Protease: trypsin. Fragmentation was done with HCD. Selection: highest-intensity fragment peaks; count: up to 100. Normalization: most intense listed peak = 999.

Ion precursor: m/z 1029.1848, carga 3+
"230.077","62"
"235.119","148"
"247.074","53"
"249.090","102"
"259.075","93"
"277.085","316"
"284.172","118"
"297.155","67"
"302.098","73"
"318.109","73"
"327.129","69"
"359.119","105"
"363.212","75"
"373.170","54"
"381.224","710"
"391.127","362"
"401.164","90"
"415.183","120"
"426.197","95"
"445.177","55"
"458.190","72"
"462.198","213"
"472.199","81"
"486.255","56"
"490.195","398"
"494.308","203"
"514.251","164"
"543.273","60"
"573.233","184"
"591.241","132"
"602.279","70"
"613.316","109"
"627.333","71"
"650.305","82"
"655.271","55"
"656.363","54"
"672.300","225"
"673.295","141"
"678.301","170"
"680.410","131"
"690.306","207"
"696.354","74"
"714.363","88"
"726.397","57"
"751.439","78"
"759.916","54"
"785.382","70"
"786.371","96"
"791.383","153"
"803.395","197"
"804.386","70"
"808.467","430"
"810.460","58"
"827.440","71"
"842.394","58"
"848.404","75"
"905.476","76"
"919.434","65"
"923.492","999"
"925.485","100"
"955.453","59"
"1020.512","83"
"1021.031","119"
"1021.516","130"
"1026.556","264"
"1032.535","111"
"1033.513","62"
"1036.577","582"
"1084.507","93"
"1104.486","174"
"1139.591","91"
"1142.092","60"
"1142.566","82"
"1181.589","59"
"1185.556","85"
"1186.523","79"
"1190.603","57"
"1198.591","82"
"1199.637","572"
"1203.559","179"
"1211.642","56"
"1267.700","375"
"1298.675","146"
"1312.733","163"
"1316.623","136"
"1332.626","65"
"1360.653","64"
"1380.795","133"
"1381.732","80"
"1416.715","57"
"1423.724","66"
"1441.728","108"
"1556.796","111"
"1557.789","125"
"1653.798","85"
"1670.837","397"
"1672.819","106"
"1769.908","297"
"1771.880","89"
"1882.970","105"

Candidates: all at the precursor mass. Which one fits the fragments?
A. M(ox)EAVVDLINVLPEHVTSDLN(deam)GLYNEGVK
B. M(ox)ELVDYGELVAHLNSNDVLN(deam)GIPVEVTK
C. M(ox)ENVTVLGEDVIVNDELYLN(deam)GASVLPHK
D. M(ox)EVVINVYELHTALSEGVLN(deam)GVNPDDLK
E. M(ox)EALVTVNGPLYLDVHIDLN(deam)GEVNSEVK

C. The counts of b and y ions that match are 1 for A, 2 for B, 25 for C, 3 for D and 1 for E.

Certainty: near certain, 99%
Fragment assignments:
230.077  internal-ND
235.119  internal-PH
249.090  a2
259.075  b2-H2O
277.085  b2
284.172  y2
302.098  internal-GED
327.129  b3-CH4SO
359.119  internal-NDE
363.212  y3-H2O
381.224  y3
391.127  b3
401.164  internal-GEDV
415.183  internal-LGED
426.197  b4-CH4SO
458.190  internal-VNDE
462.198  a4
472.199  internal-NDEL
490.195  b4
494.308  y4
573.233  b5-H2O
591.241  b5
672.300  b6-H2O
673.295  b6-NH3
680.410  y6
690.306  b6
751.439  y7
785.382  b7-H2O
786.371  b7-NH3
803.395  b7
808.467  y8
842.394  b8-H2O
905.476  y9-H2O
923.492  y9
1036.577  y10
1104.486  b10
1142.092  y21++
1185.556  b11-H2O
1186.523  b11-NH3
1199.637  y11
1203.559  b11
1298.675  y24++
1312.733  y12
1316.623  b12
1556.796  y14
1557.789  y14 13C
1653.798  y15-NH3
1670.837  y15
1769.908  y16
1882.970  y17